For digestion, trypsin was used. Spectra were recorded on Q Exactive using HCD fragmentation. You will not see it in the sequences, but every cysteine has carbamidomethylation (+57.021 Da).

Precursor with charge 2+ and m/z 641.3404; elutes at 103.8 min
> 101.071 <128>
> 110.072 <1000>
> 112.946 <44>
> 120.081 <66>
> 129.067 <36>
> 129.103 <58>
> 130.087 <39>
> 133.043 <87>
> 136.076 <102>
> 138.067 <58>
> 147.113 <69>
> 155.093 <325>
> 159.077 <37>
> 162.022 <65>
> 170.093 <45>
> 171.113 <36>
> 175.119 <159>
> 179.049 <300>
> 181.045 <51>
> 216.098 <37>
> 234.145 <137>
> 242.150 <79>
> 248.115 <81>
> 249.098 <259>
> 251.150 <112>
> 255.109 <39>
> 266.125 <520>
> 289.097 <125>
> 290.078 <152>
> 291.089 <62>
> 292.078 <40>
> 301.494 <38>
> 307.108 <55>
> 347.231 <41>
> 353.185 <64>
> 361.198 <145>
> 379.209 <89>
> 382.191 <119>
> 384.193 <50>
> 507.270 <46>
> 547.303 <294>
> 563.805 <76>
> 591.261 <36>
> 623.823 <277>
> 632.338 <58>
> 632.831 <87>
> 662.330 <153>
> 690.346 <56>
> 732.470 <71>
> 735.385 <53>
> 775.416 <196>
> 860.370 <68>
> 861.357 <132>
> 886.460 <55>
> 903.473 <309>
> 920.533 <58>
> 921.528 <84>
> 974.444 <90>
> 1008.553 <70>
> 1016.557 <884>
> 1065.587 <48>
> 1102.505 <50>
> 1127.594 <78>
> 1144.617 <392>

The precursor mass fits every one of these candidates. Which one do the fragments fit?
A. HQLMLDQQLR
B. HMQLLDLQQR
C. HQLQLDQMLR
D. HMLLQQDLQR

Answer: C (HQLQLDQMLR). b and y ions matched in the spectrum: 6 for A, 2 for B, 11 for C and 3 for D.

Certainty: 0.99
Matched peaks:
* 175.12 = y1
* 547.30 = y4
* 662.33 = y5
* 775.42 = y6
* 903.47 = y7
* 1016.56 = y8
* 1144.62 = y9
* 266.13 = b2
* 379.21 = b3
* 507.27 = b4
* 735.39 = b6
* 1127.59 = y9-NH3
* 563.81 = y9-H2O(2+)
* 248.12 = b2-H2O
* 249.10 = b2-NH3
* 361.20 = b3-H2O
* 632.34 = parent-H2O(2+)
* 632.83 = parent-NH3(2+)
* 242.15 = QL internal
* 101.07 = immonium Q
* 110.07 = immonium H